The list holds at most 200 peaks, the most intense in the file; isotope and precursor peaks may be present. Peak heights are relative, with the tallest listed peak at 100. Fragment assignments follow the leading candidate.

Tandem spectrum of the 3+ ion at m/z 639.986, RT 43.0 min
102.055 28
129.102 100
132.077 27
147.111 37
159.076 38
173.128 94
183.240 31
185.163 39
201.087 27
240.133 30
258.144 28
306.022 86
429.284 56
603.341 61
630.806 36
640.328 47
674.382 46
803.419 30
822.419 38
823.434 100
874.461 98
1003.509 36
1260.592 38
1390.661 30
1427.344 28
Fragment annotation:
147.111  y1
429.284  y4
603.341  y6
674.382  y7
803.419  y8
874.461  y9
1003.509  y10
1260.592  y13
630.806  y13++
159.076  b2
129.102  y1-H2O
201.087  int. EA
240.133  int. SLG-H2O
258.144  int. SLG
102.055  imm(E)
Rank 1: ASLGSLEGEAEAEASSPKGK (prob. 90%)
Mods: none
Intensity explained: 57%
Bonds covered: 9 of 19
Protein: Neuroblast differentiation-associated protein AHNAK (AHNAK, Q09666)
Protein positions: 5748-5767
Organism: Homo sapiens

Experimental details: The sample derives from Homo sapiens. Experimental condition: run type: fraction series; material: kidney cortex biopsy, pooled; fraction: gel slice 01. Digestion was done with trypsin. The peptides were measured on Q Exactive HF.